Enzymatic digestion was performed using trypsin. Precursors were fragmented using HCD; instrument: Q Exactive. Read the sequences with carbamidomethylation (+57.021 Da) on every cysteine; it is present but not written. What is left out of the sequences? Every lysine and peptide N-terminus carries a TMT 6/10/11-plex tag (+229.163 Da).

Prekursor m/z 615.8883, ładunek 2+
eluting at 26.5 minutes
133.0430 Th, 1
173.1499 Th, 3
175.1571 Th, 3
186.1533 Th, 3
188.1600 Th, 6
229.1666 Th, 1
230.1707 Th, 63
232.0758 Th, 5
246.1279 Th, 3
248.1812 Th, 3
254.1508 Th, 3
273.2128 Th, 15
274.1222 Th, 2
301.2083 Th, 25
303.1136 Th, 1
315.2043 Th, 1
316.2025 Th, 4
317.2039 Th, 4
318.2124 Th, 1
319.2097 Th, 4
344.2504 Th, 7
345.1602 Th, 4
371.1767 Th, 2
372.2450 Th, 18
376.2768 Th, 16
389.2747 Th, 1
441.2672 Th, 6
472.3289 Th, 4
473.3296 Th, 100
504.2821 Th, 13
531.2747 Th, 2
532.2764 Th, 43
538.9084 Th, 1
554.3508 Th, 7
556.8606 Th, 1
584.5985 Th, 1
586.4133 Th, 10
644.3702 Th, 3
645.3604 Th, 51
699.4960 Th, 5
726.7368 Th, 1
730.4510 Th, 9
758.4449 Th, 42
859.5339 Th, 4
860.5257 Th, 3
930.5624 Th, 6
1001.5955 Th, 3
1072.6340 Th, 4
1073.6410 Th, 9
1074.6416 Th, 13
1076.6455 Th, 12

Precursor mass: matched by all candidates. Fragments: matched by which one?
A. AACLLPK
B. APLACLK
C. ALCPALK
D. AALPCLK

A, sequence AACLLPK. Matching b and y ions: 11 for A, 3 for B, 3 for C and 5 for D.

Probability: 99%
Ions assigned:
- y2, 473.3296
- tag ion, 230.1707
- b4, 645.3604
- b3, 532.2764
- b5, 758.4449
- b1, 301.2083
- b2, 372.2450
- y1, 376.2768
- a1, 273.2128
- a3, 504.2821
- y3, 586.4133
- a5, 730.4510
- a2, 344.2504
- y6, 930.5624
- int(AC), 232.0758
- y4, 699.4960
- int(ACL), 345.1602
- y5, 859.5339
- int(CL-CO), 246.1279
- int(CL), 274.1222
- immonium C(cam), 133.0430